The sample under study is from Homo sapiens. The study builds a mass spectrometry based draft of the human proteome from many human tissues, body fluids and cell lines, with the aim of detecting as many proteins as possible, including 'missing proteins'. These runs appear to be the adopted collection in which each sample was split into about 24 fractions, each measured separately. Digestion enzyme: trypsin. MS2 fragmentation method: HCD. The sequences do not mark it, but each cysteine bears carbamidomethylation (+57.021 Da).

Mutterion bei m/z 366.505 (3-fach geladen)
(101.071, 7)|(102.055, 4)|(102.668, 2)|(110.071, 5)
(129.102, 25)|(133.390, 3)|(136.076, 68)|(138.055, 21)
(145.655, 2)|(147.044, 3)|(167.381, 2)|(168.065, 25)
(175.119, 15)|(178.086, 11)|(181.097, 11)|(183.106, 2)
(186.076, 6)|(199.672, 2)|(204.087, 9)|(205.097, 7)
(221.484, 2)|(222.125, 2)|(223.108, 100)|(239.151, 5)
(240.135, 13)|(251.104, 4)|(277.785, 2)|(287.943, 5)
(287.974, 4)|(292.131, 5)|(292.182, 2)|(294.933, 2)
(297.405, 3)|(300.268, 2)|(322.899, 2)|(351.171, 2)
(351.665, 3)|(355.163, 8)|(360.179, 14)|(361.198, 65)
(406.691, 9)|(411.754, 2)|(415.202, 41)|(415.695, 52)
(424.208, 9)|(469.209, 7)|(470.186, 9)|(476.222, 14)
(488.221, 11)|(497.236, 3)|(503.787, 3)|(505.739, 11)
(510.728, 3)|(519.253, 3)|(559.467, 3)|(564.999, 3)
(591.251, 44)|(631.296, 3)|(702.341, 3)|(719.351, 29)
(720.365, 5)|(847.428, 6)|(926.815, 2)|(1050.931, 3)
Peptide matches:
  SYQKN(+0.98)DWR, probability 0.99
Modified residues: deamidation on N5 | Chemical formula: C48H68N14O16 | Theoretical neutral mass: 1096.4938 Da | Explained intensity: 64% | Bonds covered: 7 of 7 | Source protein: Caldesmon (CALD1, Q05682) | Organism: Homo sapiens | Measured neutral mass: 1096.493 Da | Order taken from the database: none
Interpreted peaks: imm(Q) = 101.071, imm(Y) = 136.076, y1 = 175.119, a2 = 223.108, b2 = 251.104, int YQ = 292.131, a3 = 351.171, y5-17^2 = 351.665, y5^2 = 360.179, y2 = 361.198, y6-18^2 = 415.202, y6-17^2 = 415.695, y6^2 = 424.208, y3 = 476.222, y7^2 = 505.739, y4 = 591.251, y5 = 719.351